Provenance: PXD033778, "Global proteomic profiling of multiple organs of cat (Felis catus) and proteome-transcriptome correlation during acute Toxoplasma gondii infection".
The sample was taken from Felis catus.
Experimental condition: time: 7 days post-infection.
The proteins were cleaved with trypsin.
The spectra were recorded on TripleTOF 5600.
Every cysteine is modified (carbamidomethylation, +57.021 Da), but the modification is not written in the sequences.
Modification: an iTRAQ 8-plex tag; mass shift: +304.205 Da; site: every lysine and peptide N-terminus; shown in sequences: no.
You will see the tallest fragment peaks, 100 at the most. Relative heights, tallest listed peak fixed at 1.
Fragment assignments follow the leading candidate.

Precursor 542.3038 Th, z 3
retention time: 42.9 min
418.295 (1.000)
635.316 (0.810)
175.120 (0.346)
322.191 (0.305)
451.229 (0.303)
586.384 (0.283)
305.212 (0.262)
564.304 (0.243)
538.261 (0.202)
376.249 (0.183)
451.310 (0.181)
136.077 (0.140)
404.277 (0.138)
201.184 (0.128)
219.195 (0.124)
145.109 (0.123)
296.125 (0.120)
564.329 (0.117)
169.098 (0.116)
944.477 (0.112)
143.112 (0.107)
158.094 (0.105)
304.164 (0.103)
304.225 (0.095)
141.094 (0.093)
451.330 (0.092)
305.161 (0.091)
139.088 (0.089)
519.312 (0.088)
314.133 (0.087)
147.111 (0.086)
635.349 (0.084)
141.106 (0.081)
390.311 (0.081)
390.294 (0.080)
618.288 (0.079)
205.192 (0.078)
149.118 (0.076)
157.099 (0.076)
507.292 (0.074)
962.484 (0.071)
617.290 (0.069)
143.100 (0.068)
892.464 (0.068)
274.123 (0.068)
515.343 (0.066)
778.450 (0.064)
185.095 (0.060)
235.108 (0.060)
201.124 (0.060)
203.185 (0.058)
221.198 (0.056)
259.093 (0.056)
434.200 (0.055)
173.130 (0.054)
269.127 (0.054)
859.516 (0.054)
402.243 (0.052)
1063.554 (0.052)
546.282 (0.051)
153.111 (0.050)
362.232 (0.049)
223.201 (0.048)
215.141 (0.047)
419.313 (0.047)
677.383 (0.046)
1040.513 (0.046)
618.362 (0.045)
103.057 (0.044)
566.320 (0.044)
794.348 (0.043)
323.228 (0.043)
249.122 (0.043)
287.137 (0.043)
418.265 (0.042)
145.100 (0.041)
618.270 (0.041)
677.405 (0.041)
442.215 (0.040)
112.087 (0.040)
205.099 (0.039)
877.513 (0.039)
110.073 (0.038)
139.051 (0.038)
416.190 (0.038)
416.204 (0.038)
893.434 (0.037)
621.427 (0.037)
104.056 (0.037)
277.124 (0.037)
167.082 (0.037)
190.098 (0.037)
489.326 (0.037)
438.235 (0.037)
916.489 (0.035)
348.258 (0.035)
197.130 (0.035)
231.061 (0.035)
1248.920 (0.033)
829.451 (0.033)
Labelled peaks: imm. R-NH3 112.087 | y1-NH3+ 158.094 | y1+ 175.120 | int(PSE-H2O) 296.125 | y2-NH3+ 305.161 | cleaved tag 305.212 | int(PSE) 314.133 | y2+ 322.191 | a1+ 390.294 | b1+ 418.295 | y3-NH3+ 434.200 | y3+ 451.229 | b2+ 515.343 | y4+ 538.261 | b3+ 586.384 | y5-NH3+ 618.288 | y5+ 635.316 | b6+ 877.513 | y8+ 892.464
Top candidate: IPAFGSIPSEFR
Match confidence: 99%
Modifications: only the fixed ones | Cleavages seen: 10 of 11 | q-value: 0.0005 | Protein: Xanthine dehydrogenase/oxidase (XDH, Q9MYW6) | Order not fixed by the main ion series: G5-S6